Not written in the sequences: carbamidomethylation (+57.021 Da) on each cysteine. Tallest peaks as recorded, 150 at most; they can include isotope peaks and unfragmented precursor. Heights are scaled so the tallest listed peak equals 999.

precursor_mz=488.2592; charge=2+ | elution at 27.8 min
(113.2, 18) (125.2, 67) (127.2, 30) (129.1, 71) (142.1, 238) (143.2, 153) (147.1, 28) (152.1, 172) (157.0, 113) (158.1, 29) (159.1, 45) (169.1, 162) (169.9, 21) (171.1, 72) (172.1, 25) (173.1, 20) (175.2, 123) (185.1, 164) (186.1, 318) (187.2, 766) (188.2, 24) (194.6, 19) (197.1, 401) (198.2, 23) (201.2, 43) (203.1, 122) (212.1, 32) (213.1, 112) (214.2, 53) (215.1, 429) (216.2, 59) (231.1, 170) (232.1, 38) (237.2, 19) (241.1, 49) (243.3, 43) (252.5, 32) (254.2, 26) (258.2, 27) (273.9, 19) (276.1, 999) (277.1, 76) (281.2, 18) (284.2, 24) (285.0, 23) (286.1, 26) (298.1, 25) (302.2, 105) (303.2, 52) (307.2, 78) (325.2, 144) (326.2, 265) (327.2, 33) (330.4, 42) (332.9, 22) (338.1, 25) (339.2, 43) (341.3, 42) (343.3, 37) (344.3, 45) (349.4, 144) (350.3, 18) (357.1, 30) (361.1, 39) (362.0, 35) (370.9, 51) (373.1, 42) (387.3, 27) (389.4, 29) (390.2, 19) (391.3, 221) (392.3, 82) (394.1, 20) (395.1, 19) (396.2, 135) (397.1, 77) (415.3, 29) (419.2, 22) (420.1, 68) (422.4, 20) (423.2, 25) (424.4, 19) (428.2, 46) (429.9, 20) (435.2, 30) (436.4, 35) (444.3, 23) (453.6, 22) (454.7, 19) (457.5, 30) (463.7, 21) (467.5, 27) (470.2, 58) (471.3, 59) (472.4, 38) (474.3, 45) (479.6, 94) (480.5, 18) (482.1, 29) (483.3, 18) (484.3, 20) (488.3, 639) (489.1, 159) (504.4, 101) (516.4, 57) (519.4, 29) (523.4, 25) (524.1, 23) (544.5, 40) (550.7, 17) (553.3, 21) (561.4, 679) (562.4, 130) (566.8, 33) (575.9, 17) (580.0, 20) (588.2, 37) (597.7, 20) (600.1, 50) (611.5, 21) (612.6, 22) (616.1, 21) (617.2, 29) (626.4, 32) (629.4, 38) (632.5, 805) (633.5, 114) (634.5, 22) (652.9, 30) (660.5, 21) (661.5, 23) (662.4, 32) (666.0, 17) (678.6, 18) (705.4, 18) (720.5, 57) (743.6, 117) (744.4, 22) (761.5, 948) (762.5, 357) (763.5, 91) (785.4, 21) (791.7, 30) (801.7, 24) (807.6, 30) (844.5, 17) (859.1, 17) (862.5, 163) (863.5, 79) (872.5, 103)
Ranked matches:
1. LTEAGIDTR [99%]
Modifications: none | Elemental formula: C40H70N12O16 | Precursor error: +0.6 ppm | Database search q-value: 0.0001 | From protein: Isoleucine--tRNA ligase (ileS, A0AAX3WNY5) | Protein positions: 375-383 | Organism: Methylorubrum extorquens
Fragment assignments:
- 175.2: y(1)
- 276.1: y(2)
- 391.3: y(3)
- 504.4: y(4)
- 561.4: y(5)
- 632.5: y(6)
- 761.5: y(7)
- 862.5: y(8)
- 215.1: b(2)
- 344.3: b(3)
- 415.3: b(4)
- 197.1: b(2)-18
- 326.2: b(3)-18
- 187.2: a(2)
- 479.6: precursor-18^2+
- 392.3: y(3) iso1
- 562.4: y(5) iso1
- 633.5: y(6) iso1
- 762.5: y(7) iso1
- 863.5: y(8) iso1

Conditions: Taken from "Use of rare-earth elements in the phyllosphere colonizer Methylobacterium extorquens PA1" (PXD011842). Organism of origin: Methylorubrum extorquens PA1. Recorded for this sample: strain: PA1; material: bacterial cells. Enzyme: trypsin. Setup: Orbitrap Fusion, HCD. Low-resolution MS/MS; allow 0.5 m/z on fragment masses.